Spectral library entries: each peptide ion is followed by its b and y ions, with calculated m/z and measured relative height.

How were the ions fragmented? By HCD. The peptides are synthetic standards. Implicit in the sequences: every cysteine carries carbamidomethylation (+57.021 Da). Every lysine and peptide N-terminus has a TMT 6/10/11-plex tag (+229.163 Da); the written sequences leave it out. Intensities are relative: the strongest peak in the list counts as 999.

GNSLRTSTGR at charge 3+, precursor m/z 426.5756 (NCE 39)
175.119(569) (y1)
232.140(130) (y2)
287.192(90) (b1)
333.188(160) (y3)
379.230(220) (b5^2)
395.730(90) (y7^2)
401.235(290) (b2)
420.220(460) (y4)
439.246(70) (y8^2)
473.269(110) (b7^2)
488.267(999) (b3)
496.268(50) (y9^2)
521.268(709) (y5)
523.793(80) (b8^2)
552.304(370) (b9^2)
601.351(160) (b4)

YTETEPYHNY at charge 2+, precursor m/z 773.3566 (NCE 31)
182.081(10) (y1)
296.124(60) (y2)
393.234(70) (b1)
433.183(270) (y3)
494.281(40) (b2)
596.246(30) (y4)
623.324(150) (b3)
625.798(310) (b8^2)
682.820(300) (b9^2)
693.299(160) (y5)
724.371(180) (b4)
853.414(999) (b5)
950.467(210) (b6)
1113.530(909) (b7)
1153.480(10) (y9)
1250.589(30) (b8)

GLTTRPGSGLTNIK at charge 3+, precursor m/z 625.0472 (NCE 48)
287.192(529) (b1)
302.205(10) (y3^2)
376.276(999) (y1)
379.740(90) (b5^2)
400.276(549) (b2)
489.360(270) (y2)
501.323(450) (b3)
528.804(40) (b9^2)
558.335(100) (y9^2)
585.346(50) (b10^2)
602.371(200) (b4)
603.403(210) (y3)
635.869(40) (b11^2)
636.385(30) (y10^2)
692.891(90) (b12^2)
704.450(160) (y4)
874.556(40) (y6)
961.588(40) (y7)
1018.609(30) (y8)
1056.600(20) (b9)
1115.662(60) (y9)
1270.732(20) (b11)
1384.775(20) (b12)

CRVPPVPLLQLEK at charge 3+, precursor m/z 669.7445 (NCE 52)
273.655(970) (b2^2)
323.189(143) (b3^2)
371.715(928) (b4^2)
376.276(942) (y1)
390.201(400) (b1)
420.242(999) (b5^2)
469.776(285) (b6^2)
505.318(599) (y2)
518.302(400) (b7^2)
546.302(842) (b2)
574.844(114) (b8^2)
618.402(514) (y3)
631.386(29) (b9^2)
645.370(171) (b3)
742.423(43) (b4)
746.461(157) (y4)
839.476(86) (b5)
859.545(86) (y5)
938.544(214) (b6)
972.629(29) (y6)
1069.682(29) (y7)
1148.681(43) (b8)